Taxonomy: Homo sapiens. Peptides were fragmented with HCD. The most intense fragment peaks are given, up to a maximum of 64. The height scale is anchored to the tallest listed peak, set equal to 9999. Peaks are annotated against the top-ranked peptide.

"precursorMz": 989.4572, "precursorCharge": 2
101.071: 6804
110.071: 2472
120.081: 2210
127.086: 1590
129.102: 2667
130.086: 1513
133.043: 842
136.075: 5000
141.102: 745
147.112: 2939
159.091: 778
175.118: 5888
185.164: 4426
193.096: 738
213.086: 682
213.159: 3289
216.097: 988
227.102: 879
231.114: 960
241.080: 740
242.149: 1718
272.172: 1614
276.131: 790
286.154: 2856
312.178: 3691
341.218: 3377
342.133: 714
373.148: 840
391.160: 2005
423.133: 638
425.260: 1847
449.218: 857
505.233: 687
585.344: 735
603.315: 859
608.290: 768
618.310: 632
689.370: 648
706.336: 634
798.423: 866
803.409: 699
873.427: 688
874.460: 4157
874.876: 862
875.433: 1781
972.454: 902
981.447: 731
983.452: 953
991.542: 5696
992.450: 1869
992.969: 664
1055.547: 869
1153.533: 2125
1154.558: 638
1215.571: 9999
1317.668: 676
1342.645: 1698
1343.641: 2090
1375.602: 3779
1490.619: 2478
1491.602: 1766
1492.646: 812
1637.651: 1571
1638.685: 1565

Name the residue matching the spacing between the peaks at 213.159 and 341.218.
Observed 128.059, residue mass 128.059, matched to glutamine (Q).

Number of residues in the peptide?
It contains 16 residues.

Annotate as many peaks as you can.
1215.571 is y10 | 101.071 is imm Q | 175.118 is y1 | 136.075 is imm Y | 185.164 is a2 | 874.460 is y7 | 1375.602 is y11 | 312.178 is y2 | 341.218 is b3 | 213.159 is b2 | 1490.619 is y12 | 110.071 is imm H | 120.081 is imm F | 391.160 is QFD internal | 425.260 is y3 | 242.149 is LQ internal | 216.097 is NT internal | 972.454 is y8-NH3 | 227.102 is PE internal | 874.876 is y14-NH3++ | 603.315 is b5 | 133.043 is imm C(cam) | 276.131 is QF internal | 608.290 is y10++ | 803.409 is y6 | 689.370 is y5 | 423.133 is FDC[+57.0215] internal

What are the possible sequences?
VLQFDC[+57.0215]PEDANTYIHR, 0.99

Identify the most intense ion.
m/z 1215.571 = y10; the last 10 residues (PEDANTYIHR), charge 1+.

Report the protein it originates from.
Probable ATP-dependent RNA helicase DDX10 (DDX10, Q13206), residues 387 to 402.

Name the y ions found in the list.
y1, y2, y3, y5, y6, y7, y10, y11 and y12.

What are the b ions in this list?
b2, b3 and b5.